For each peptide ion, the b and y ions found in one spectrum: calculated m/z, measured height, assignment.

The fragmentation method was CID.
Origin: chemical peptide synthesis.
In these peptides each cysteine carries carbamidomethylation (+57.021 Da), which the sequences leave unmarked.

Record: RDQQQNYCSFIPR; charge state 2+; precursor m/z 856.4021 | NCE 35
272.135	24	b2
272.172	24	y2
385.256	7	y3
390.197	1	y6^2
400.194	5	b3
467.212	9	b7^2
471.729	1	y7^2
528.253	7	b4
528.750	7	y8^2
532.324	7	y4
547.228	1	b8^2
590.744	2	b9^2
619.356	12	y5
656.311	10	b5
664.278	3	b10^2
720.820	2	b11^2
720.838	2	y11^2
769.346	2	b12^2
770.354	17	b6
778.352	2	y12^2
779.387	11	y6
933.417	10	b7
942.450	15	y7
1056.493	13	y8
1093.448	10	b8
1180.480	8	b9
1184.552	11	y9
1312.610	7	y10
1327.548	23	b10
1440.632	100	b11
1440.669	100	y11
1537.685	8	b12
1555.696	18	y12

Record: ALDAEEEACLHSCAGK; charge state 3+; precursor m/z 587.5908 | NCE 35
185.128	4	b2
275.171	1	y3
300.155	5	b3
330.150	1	y6^2
371.193	2	b4
386.692	1	y7^2
435.202	1	y4
466.707	2	y8^2
500.235	3	b5
502.226	3	y9^2
522.234	1	y5
566.747	7	y10^2
620.269	1	b11^2
629.278	1	b6
631.269	11	y11^2
659.293	1	y6
695.790	13	y12^2
731.308	17	y13^2
743.800	1	b13^2
758.320	1	b7
772.377	1	y7
788.822	100	y14^2
807.830	1	b15^2
829.357	1	b8
845.364	1	y15^2
932.408	1	y8
989.388	1	b9
1003.445	1	y9
1102.472	1	b10
1132.487	1	y10
1239.531	1	b11

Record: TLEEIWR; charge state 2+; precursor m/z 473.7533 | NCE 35
175.119	3	y1
215.139	27	b2
344.182	6	b3
361.198	9	y2
366.687	2	y5^2
423.229	2	y6^2
586.308	4	b5
603.325	15	y4
732.367	100	y5
772.388	2	b6
845.452	1	y6

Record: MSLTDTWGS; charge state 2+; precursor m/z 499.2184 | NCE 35
163.071	3	y2
219.080	29	b2
332.164	12	b3
349.151	6	y3
433.212	100	b4
450.198	17	y4
548.238	17	b5
565.225	11	y5
649.286	15	b6
666.273	13	y6
779.357	38	y7
835.365	17	b7
866.389	23	y8
892.387	64	b8

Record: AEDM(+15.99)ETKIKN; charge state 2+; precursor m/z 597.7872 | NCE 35
201.087	6	b2
261.156	17	y2
302.195	1	y5^2
316.114	8	b3
374.240	14	y3
411.171	4	b7^2
440.234	27	y7^2
463.149	13	b4
497.747	80	y8^2
502.335	12	y4
531.760	78	b9^2
562.269	13	y9^2
592.192	1	b5
603.382	5	y5
693.240	9	b6
732.425	12	y6
821.335	19	b7
879.460	7	y7
934.419	100	b8
994.487	13	y8
1062.514	13	b9
1123.530	1	y9

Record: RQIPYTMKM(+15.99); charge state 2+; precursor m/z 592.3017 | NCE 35
166.053	1	y1
248.156	1	b4^2
285.167	5	b2
294.148	17	y2
345.153	1	y5^2
380.211	4	b6^2
393.680	1	y6^2
398.251	56	b3
425.189	9	y3
445.731	1	b7^2
450.222	1	y7^2
495.304	3	b4
509.779	2	b8^2
514.251	1	y8^2
526.236	11	y4
658.367	21	b5
689.300	1	y5
759.415	36	b6
786.352	43	y6
890.455	100	b7
899.437	1	y7
1018.550	36	b8
1027.495	1	y8

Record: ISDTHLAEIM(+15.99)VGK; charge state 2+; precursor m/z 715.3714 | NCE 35
204.134	2	y2
303.203	9	y3
316.150	1	b3
334.174	1	b6^2
369.693	1	b7^2
417.198	6	b4
434.214	1	b8^2
450.238	17	y4
490.756	1	b9^2
507.276	19	y9^2
554.257	35	b5
557.800	51	y10^2
563.322	27	y5
564.274	10	b10^2
615.313	36	y11^2
642.319	1	b12^2
658.829	35	y12^2
667.341	68	b6
692.365	37	y6
738.378	23	b7
763.402	100	y7
867.421	33	b8
876.486	66	y8
980.505	28	b9
1013.545	28	y9
1114.593	5	y10
1127.540	20	b10
1226.609	29	b11
1229.620	4	y11
1283.630	9	b12
1316.651	1	y12

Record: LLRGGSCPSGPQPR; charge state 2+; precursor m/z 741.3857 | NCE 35
227.175	4	b2
272.172	13	y2
383.277	19	b3
400.230	5	y3
421.221	3	b8^2
440.298	3	b4
449.714	4	y8^2
464.737	3	b9^2
493.230	1	y9^2
493.248	1	b10^2
497.283	15	y4
497.319	15	b5
550.251	6	y11^2
554.305	24	y5
584.352	8	b6
605.803	2	b12^2
628.302	18	y12^2
641.337	16	y6
654.330	9	b13^2
684.844	10	y13^2
744.382	5	b7
841.435	4	b8
898.420	23	y8
928.467	19	b9
985.452	67	y9
985.488	67	b10
1042.474	18	y10
1082.541	9	b11
1099.495	100	y11
1210.600	62	b12
1307.652	8	b13

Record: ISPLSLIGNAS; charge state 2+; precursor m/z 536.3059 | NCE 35
177.087	2	y2
201.123	1	b2
291.130	1	y3
298.176	1	b3
348.151	44	y4
411.260	11	b4
461.235	47	y5
498.292	10	b5
574.320	11	y6
611.376	47	b6
661.352	17	y7
724.460	100	b7
774.436	1	y8
781.482	4	b8
871.488	2	y9
895.525	2	b9
958.520	1	y10
966.562	5	b10

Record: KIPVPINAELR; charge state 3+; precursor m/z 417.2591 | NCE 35
121.597	1	b2^2
170.123	1	b3^2
175.119	5	y1
209.126	1	y3^2
219.657	1	b4^2
242.186	7	b2
244.645	5	y4^2
268.184	83	b5^2
288.203	22	y2
301.666	47	y5^2
324.726	50	b6^2
339.239	3	b3
358.208	1	y6^2
381.747	39	b7^2
406.735	18	y7^2
417.246	1	y3
417.266	1	b8^2
438.307	46	b4
456.269	8	y8^2
481.787	3	b9^2
488.283	35	y4
504.795	16	y9^2
535.360	35	b5
538.329	2	b10^2
561.338	2	y10^2
602.326	100	y5
648.444	24	b6
715.410	3	y6
762.487	3	b7
812.462	2	y7
833.524	1	b8
962.567	1	b9

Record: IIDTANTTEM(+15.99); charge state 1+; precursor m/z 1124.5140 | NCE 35
342.202	3	b3
396.144	11	y3
443.250	7	b4
497.191	18	y4
514.287	14	b5
611.234	63	y5
628.330	32	b6
682.271	32	y6
729.378	56	b7
783.319	29	y7
830.425	48	b8
898.346	44	y8
959.468	100	b9
1011.430	2	y9